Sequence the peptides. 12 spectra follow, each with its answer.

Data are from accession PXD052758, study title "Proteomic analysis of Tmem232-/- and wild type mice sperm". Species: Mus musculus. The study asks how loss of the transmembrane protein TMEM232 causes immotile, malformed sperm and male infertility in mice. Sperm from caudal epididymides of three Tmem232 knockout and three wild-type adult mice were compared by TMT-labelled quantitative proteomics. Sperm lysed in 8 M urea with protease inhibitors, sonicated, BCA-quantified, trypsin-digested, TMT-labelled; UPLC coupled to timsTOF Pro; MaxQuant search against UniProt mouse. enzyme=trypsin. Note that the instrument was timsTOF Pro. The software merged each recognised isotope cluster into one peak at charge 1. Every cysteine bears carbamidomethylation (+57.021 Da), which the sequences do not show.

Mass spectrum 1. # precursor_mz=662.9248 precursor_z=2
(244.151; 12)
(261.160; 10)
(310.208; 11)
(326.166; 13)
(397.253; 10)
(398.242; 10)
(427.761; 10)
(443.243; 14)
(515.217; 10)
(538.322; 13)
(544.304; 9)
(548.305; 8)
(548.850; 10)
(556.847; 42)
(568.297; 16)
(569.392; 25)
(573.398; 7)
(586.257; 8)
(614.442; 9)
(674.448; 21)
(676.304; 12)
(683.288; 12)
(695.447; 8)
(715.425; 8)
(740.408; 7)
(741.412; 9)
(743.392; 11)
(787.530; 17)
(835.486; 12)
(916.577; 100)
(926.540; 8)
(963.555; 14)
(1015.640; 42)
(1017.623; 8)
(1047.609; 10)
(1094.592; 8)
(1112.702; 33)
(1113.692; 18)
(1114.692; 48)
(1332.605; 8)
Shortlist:
#1 IVPVEITISLLK, 0.99
Molecular formula: C63H113N13O17; Species: Mus musculus
Fragment assignments:
916.577,y8
1015.640,y9
556.847,y10^2
1112.702,y10
674.448,y6
787.530,y7
538.322,b5
310.208,b3
573.398,y5

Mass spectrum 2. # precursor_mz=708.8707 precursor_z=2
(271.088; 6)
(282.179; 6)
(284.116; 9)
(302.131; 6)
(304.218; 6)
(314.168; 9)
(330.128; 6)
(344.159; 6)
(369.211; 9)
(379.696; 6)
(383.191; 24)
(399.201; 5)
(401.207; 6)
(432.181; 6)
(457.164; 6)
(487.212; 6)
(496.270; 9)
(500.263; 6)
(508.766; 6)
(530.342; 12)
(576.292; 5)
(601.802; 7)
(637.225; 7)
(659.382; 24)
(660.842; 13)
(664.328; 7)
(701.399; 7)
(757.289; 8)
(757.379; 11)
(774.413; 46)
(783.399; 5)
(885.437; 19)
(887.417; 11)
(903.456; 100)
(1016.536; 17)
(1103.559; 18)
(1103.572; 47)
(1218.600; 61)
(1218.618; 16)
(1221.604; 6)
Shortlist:
#1 VVDSIEDEVQKR, 0.99
Molecular formula: C59H101N17O23
Fragment assignments:
903.456,y7
1218.600,y10
1103.572,y9
774.413,y6
659.382,y5
383.191,b4-18
885.437,y7-18
1016.536,y8
530.342,y4
757.379,y6-17
887.417,b8
496.270,b5-18
314.168,b3
401.207,b4
500.263,y8-17^2
508.766,y8^2

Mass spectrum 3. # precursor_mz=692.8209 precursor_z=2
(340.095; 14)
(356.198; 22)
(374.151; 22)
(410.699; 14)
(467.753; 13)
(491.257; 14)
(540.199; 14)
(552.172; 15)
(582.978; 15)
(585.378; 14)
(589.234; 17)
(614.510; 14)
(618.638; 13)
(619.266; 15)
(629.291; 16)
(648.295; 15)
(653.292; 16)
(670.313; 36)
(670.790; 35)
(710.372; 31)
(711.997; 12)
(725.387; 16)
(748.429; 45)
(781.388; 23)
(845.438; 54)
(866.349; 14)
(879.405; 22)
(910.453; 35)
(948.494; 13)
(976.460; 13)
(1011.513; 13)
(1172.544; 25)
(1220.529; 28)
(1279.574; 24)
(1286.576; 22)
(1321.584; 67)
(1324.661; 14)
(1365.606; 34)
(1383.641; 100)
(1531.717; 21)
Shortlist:
#1 NVCTEAGM(ox)FAIR, 0.90
Molecular formula: C57H93N17O19S2; Species: Mus musculus
Fragment assignments:
910.453,y8
710.372,y6
781.388,y7
374.151,b3

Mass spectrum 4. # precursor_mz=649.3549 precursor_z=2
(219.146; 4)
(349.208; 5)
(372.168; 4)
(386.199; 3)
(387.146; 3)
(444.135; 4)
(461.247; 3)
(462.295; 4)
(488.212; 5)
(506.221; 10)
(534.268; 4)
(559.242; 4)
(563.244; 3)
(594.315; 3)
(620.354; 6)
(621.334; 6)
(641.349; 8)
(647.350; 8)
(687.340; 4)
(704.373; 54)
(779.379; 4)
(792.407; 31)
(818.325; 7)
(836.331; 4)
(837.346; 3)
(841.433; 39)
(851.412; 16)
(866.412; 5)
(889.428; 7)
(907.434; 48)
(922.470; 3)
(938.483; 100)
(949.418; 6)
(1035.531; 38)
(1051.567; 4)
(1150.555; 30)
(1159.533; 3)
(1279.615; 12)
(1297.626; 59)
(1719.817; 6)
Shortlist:
#1 VFIPHGLIMDR, 0.99
Molecular formula: C60H96N16O14S; Species: Mus musculus
Fragment assignments:
938.483,y8
704.373,y6
841.433,y7
647.350,y5
219.146,a2
534.268,y4
687.340,y6-17
1051.567,y9

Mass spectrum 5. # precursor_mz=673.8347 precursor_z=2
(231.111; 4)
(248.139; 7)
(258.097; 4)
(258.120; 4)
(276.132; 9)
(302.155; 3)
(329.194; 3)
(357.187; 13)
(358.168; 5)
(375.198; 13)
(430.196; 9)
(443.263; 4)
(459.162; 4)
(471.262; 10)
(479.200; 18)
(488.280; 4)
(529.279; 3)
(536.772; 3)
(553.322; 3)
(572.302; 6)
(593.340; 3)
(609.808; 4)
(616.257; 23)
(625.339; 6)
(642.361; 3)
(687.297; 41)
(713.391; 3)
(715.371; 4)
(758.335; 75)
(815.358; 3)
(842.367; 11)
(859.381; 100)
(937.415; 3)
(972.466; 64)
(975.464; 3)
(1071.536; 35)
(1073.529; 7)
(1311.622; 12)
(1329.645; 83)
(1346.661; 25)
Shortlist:
#1 QFVLTAAHCSGR, 0.99
Molecular formula: C57H91N19O17S; Species: Mus musculus
Fragment assignments:
859.381,y8
758.335,y7
972.466,y9
687.297,y6
1071.536,y10
1346.661,precursor
616.257,y5
479.200,y4
357.187,b3-18
375.198,b3
842.367,y8-17
471.262,b4-17
276.132,b2
430.196,y8^2
248.139,a2
572.302,b5-17
258.120,b2-18
609.808,y11^2
488.280,b4
642.361,b6-18
713.391,b7-18

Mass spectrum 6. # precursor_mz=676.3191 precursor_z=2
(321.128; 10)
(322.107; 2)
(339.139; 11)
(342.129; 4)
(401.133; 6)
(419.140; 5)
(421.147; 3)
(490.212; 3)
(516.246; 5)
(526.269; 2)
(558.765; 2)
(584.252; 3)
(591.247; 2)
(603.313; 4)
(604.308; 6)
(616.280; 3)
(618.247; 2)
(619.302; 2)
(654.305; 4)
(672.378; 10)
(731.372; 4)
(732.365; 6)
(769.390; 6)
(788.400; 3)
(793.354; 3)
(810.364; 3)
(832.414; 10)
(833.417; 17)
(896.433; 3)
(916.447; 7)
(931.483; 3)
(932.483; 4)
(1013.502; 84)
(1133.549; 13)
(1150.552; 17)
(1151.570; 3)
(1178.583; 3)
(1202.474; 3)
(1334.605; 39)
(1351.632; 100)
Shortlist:
#1 SNHPEDLQAANR, 0.90
Molecular formula: C54H86N20O21; Species: Mus musculus
Fragment assignments:
1351.632,precursor
1013.502,y9
1150.552,y10
1133.549,y10-17
339.139,b3
672.378,y6
321.128,b3-18
916.447,y8
769.390,y7-18
342.129,int PED
654.305,int PEDLQA
793.354,b7

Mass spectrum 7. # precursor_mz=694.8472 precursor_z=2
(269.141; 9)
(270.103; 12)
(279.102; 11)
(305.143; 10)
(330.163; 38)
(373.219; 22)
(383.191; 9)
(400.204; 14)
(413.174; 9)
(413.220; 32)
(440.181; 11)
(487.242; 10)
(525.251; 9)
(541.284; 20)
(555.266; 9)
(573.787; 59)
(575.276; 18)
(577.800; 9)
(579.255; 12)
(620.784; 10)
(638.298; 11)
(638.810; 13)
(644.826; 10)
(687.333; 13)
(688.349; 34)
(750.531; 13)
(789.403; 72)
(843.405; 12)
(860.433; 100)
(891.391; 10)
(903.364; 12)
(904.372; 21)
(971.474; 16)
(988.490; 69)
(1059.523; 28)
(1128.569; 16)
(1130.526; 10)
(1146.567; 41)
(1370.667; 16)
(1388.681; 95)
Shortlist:
#1 LESAQATFQTHR, 0.99
Molecular formula: C59H93N19O20; Species: Mus musculus
Fragment assignments:
860.433,y7
1388.681,precursor
789.403,y6
988.490,y8
573.787,y10^2
1146.567,y10
330.163,b3
688.349,y5
413.220,y3
1059.523,y9
541.284,y4
1128.569,y10-18
971.474,y8-17
843.405,y7-17
638.298,y11^2
383.191,b4-18

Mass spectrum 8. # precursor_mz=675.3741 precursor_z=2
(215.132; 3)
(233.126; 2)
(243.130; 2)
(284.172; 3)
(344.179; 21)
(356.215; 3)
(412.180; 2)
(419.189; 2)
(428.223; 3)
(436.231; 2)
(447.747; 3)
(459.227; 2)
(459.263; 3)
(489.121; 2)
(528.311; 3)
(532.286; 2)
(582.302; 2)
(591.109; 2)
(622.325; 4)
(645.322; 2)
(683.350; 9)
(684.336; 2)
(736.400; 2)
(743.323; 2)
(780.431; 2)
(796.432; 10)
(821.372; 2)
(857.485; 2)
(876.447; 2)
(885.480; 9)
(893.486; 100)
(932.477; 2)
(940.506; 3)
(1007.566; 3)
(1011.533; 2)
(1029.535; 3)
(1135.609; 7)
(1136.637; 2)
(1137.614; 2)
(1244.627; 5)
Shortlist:
#1 TLEIPITFYPR, 0.99
Molecular formula: C65H100N14O17; Species: Mus musculus
Fragment assignments:
893.486,y7
344.179,b3
796.432,y6
683.350,y5
1135.609,y9
622.325,int PITFY
356.215,int LEI
582.302,y4

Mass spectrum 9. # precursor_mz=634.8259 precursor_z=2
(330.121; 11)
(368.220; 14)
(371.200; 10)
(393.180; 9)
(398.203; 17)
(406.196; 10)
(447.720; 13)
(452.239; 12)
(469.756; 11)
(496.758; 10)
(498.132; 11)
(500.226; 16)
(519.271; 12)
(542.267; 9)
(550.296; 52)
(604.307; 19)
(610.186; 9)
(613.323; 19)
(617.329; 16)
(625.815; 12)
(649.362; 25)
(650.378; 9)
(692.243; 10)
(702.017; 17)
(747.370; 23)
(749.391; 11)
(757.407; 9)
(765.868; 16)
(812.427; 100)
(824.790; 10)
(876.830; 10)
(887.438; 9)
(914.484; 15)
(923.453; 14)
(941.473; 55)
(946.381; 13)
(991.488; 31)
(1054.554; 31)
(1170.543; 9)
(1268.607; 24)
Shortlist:
#1 DVLEYVVFER, 0.99
Molecular formula: C59H89N13O18; Species: Mus musculus
Fragment assignments:
812.427,y6
941.473,y7
550.296,y4
1054.554,y8
649.362,y5
398.203,y6-17^2
923.453,y7-18
625.815,precursor-18^2
519.271,y8-17^2
406.196,int LEY

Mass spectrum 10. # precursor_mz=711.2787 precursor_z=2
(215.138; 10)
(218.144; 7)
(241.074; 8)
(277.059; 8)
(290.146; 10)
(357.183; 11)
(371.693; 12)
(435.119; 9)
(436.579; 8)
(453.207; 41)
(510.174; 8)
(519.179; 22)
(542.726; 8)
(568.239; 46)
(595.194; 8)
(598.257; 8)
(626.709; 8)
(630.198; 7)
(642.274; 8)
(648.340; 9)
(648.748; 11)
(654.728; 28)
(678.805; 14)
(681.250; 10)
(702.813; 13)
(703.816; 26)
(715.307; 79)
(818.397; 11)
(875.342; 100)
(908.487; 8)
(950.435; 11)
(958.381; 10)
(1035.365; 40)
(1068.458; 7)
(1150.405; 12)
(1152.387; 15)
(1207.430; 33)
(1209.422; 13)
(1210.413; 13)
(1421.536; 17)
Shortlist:
#1 LTGDCCFDYDR, 0.99
Molecular formula: C58H84N16O22S2; Species: Mus musculus
Fragment assignments:
875.342,y6
715.307,y5
568.239,y4
453.207,y3
1035.365,y7
1207.430,y9
654.728,y10^2
1150.405,y8
215.138,b2
290.146,y2
595.194,y9-18^2

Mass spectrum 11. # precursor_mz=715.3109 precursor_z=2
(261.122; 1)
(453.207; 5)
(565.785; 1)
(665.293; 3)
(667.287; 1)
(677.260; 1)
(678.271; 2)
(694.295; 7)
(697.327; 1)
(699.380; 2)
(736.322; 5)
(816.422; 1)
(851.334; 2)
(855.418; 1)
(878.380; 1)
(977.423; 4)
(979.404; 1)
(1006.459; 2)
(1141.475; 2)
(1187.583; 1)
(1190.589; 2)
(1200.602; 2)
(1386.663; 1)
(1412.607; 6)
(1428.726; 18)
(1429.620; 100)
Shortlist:
#1 RYAMGDAPDYDR, 0.90
Molecular formula: C60H88N18O21S; Species: Mus musculus
Fragment assignments:
1429.620,precursor
694.295,b6
736.322,y6
453.207,y3
665.293,y5

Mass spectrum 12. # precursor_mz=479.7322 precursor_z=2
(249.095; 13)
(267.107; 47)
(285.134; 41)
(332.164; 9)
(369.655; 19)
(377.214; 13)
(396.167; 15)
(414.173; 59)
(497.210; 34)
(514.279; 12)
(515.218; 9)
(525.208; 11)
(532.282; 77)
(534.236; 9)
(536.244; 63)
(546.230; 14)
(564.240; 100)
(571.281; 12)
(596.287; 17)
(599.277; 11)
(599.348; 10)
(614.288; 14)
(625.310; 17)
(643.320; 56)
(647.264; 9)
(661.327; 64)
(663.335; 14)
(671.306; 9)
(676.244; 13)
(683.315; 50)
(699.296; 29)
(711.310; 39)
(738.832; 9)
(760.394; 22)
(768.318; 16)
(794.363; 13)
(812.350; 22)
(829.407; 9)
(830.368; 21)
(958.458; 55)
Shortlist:
#1 (pyro)-QSVEHFTK, 0.95
Molecular formula: C43H63N11O14; Species: Mus musculus
Fragment assignments:
564.240,b5
532.282,y4
661.327,y5
536.244,a5
414.173,int EHF
643.320,y5-18
958.458,precursor
683.315,a6
711.310,b6
760.394,y6
812.350,b7
396.167,int EHF-18
546.230,b5-18
377.214,y3-18
514.279,y4-18
829.407,y7-18
515.218,int EHFT